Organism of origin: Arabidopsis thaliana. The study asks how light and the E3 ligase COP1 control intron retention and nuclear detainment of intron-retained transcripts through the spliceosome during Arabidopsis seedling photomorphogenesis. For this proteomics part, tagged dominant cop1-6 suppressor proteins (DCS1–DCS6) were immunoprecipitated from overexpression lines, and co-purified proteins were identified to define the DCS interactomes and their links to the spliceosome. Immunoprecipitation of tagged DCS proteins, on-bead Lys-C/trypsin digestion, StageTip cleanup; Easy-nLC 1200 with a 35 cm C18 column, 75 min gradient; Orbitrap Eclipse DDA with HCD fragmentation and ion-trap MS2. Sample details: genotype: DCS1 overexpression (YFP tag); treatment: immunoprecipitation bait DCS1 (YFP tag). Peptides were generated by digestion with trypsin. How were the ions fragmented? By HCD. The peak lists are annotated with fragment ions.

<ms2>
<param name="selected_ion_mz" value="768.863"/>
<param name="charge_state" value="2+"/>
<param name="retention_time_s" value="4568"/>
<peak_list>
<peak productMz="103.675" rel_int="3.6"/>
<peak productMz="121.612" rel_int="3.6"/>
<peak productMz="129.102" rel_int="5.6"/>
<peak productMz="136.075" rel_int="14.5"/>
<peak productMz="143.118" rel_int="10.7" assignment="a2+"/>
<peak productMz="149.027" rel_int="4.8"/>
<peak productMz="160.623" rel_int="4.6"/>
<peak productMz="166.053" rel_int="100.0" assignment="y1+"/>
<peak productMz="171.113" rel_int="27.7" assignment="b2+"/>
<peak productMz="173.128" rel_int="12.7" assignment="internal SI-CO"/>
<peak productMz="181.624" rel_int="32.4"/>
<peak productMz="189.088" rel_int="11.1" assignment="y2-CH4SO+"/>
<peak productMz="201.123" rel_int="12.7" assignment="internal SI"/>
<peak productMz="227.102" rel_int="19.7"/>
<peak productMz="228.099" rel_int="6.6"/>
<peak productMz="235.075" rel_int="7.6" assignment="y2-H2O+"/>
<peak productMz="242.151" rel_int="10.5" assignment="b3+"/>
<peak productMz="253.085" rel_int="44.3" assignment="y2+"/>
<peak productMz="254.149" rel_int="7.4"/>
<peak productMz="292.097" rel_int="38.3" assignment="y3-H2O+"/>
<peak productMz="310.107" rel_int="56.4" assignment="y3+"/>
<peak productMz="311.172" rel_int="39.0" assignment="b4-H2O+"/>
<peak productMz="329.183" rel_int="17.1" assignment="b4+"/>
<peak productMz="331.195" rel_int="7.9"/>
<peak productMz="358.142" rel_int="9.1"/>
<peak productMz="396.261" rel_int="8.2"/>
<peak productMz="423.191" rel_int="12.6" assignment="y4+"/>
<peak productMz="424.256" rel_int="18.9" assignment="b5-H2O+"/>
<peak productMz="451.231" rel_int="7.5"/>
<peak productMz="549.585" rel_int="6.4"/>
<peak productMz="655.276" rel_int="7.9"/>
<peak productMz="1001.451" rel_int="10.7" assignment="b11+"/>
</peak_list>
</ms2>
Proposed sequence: AVASISAGNDDLIGSM(+15.99) [high, 99%]
PTMs: oxidation on M16
Formula: C62H105N17O26S
Bonds covered: 8 of 15
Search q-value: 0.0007
Precursor neutral mass: 1535.711 Da
Termini: one end was not made by the enzyme
Order not shown by the fragments: A1-V2, I5-D11